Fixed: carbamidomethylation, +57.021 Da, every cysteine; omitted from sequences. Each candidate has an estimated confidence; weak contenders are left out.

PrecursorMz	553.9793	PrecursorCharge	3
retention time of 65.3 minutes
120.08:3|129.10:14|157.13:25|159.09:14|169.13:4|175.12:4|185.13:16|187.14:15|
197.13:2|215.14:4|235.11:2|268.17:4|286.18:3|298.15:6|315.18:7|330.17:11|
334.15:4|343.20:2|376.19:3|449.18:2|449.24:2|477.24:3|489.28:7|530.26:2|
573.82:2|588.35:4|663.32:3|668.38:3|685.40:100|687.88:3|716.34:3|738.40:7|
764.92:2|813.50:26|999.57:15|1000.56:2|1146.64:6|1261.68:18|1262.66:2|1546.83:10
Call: LATIDFWKPVSNIR
Confidence: 99%
Monoisotopic mass: 1658.9144 Da; Intensity explained: 84%; Organism: Sordaria macrospora; Neutral mass: 1658.916 Da; Stretches of unproven order: I4-D5, S11-I13
Peak identities:
y(1) 175.12
y(4) 489.28
y(5) 588.35
y(6) 685.40
y(6)(2+) 343.20
y(7) 813.50
y(8) 999.57
y(9) 1146.64
y(9)(2+) 573.82
y(11)(2+) 687.88
y(12)(2+) 738.40
y(13) 1546.83
b(2) 185.13
b(3) 286.18
y(6)-17 668.38
y(13)-18(2+) 764.92
b(3)-18 268.17
a(2) 157.13
int. PV-28 169.13
int. TI-28 187.14
int. PV 197.13
int. TI 215.14
int. WK 315.18
int. TID 330.17
int. FW 334.15
int. IDF 376.19
int. DFW 449.18
int. TIDF 477.24
immonium W 159.09

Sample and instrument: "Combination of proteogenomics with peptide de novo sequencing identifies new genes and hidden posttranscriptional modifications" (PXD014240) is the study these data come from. Material from Sordaria macrospora was analysed. Experimental condition: strain: R19027 (wild type); genotype: wild type; genome: PRJNA391581; material: mycelium; time: 7 days; medium: BMM liquid medium; method: trypsin digestion, pH 8. Peptides were produced with trypsin as the protease.